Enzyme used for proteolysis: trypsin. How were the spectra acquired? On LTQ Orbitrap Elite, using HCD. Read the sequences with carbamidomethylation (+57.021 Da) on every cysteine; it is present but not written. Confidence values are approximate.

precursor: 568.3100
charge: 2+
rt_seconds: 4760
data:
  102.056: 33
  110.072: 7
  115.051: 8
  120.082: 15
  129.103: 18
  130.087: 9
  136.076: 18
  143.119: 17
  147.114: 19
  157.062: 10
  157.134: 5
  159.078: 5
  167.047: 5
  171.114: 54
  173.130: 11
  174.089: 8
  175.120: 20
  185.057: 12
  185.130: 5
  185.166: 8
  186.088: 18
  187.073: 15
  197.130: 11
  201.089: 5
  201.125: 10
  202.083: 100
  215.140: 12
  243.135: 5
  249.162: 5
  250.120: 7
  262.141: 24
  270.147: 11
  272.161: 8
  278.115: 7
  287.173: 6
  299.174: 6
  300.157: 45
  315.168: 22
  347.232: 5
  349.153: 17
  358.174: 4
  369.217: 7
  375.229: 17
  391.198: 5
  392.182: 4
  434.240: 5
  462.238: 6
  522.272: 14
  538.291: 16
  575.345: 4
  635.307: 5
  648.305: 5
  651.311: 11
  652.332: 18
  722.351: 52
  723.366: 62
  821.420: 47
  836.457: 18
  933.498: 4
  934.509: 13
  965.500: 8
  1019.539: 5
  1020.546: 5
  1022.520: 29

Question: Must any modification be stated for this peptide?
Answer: None.

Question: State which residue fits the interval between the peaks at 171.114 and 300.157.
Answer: They sit 129.043 apart, and that matches glutamate (E) (residue mass 129.043).

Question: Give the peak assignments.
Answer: 102.06 (imm E), 129.10 (y1-H2O), 130.09 (y1-NH3), 136.08 (imm Y), 143.12 (a2), 147.11 (y1), 171.11 (b2), 262.14 (y2), 272.16 (a3), 299.17 (internal IAN), 300.16 (b3), 349.15 (internal ANY), 375.23 (y3), 391.20 (internal NYL), 392.18 (internal YLD), 462.24 (internal IANY), 538.29 (y4), 635.31 (y5-NH3), 652.33 (y5), 723.37 (y6), 836.46 (y7), 965.50 (y8), 1022.52 (y9)

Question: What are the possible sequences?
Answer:
1. LGEIANYLDK | 0.90
Probable co-eluting peptide: SNIVAEFAER/2 at m/z 568.29, with 175.12 (y1), 202.08 (b2), 315.17 (b3), 522.27 (y4), 651.31 (y5), 722.35 (y6), 821.42 (y7), 934.51 (y8)